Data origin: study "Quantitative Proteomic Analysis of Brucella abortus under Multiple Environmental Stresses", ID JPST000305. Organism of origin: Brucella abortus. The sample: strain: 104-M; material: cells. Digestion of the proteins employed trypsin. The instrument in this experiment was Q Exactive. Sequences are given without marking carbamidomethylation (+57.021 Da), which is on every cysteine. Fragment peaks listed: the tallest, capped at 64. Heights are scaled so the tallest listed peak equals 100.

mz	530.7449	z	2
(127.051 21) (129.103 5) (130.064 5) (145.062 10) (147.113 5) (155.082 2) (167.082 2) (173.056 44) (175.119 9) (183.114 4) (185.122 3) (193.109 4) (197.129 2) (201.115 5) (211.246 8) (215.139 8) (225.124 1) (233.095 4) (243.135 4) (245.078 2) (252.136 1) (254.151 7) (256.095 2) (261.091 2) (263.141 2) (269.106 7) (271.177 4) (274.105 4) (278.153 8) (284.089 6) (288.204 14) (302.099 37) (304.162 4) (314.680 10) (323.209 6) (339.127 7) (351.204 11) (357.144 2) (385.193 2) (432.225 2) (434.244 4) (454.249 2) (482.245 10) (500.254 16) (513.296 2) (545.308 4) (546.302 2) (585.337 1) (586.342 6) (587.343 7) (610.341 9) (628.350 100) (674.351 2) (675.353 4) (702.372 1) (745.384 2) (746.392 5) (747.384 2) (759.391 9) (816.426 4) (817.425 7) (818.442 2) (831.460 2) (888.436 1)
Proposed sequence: GDEMPPGVMK [0.99]
Theoretical neutral mass: 1059.4729 Da; Explained intensity: 58%; Cleavages seen: 6 of 9; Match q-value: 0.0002; Protein's organism: Brucella abortus; Measured neutral mass: 1059.475 Da
Ion assignments:
mz,ion
129.103,y1-H2O
145.062,a2
147.113,y1
155.082,internal PG
173.056,b2
233.095,internal EM-CO
245.078,internal DE
252.136,internal PPG
254.151,internal PGV
261.091,internal EM
274.105,a3
278.153,y2
284.089,b3-H2O
302.099,b3
314.680,y6 2+
351.204,internal PPGV
385.193,internal PGVM
434.244,y4
482.245,internal PPGVM
628.350,y6
759.391,y7
888.436,y8